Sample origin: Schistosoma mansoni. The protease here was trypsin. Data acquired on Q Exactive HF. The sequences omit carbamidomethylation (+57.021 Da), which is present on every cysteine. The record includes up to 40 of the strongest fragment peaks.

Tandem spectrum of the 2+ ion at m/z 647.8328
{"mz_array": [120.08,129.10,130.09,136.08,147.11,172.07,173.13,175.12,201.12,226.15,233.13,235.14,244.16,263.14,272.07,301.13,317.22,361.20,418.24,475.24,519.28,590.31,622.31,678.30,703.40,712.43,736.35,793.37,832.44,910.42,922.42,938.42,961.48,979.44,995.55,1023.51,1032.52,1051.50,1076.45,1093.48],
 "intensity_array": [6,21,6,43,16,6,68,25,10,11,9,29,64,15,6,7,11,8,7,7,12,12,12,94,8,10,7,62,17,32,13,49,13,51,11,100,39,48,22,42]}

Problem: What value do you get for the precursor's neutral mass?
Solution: It comes to 1293.651 Da, via (m/z − 1.00728) × 2.

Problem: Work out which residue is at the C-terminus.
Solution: K = lysine.

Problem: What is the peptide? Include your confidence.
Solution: VYAEELASDGLK, highly likely, 90%; alternatively RMEFNPYLPK, less likely, 5%

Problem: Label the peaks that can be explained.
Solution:
129.10 y1-H2O
130.09 y1-NH3
136.08 Y immonium
147.11 y1
235.14 a2
263.14 b2
317.22 y3
519.28 y5
590.31 y6
703.40 y7
832.44 y8
961.48 y9
1032.52 y10
Further peaks fit a co-eluting peptide: SLNGEGNFNWR, charge 2, m/z 647.30; its peaks: y1 175.12, b2 201.12, y2 361.20, y3 475.24, y4 622.31, y5 736.35, y6 793.37, y7 922.42, y8 979.44, y9 1093.48